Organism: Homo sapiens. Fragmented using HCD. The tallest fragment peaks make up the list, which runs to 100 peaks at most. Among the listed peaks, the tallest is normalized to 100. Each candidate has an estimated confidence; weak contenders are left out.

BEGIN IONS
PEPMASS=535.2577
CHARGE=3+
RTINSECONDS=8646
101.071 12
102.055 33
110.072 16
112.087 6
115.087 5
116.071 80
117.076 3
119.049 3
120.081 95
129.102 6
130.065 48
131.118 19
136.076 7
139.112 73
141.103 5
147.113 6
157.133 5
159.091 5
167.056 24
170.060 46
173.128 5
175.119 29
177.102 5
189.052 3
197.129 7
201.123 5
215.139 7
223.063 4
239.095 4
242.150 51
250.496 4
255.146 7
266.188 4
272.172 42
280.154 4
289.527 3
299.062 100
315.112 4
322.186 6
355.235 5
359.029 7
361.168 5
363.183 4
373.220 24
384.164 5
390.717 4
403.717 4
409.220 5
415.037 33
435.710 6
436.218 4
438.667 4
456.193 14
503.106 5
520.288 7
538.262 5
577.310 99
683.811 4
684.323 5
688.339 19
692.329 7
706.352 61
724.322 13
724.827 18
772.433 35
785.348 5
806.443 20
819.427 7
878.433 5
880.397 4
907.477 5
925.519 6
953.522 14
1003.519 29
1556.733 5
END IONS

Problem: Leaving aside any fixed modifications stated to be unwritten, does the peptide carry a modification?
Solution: Yes. To be listed: oxidation on M2 and carbamidomethylation on C3.

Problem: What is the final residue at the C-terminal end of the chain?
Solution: That is arginine (R).

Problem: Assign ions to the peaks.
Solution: y1 = 175.119; y2 = 272.172; y3 = 373.220; y4 = 520.288; y5 = 577.310; y6 = 706.352; y9 = 1003.519; y12 2+ = 724.322; y2-NH3 = 255.146; y5-H2O 2+ = 280.154; y6-H2O = 688.339; y12-CH4SO 2+ = 692.329; b7-H2O = 880.397; imm(E) = 102.055; imm(H) = 110.072; imm(R-NH3) = 112.087; imm(F) = 120.081; y12 2+ M+1 = 724.827

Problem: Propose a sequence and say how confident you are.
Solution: RM[Oxidation]C[Carbamidomethyl]HPSIEGFTPR
Est. probability: 90%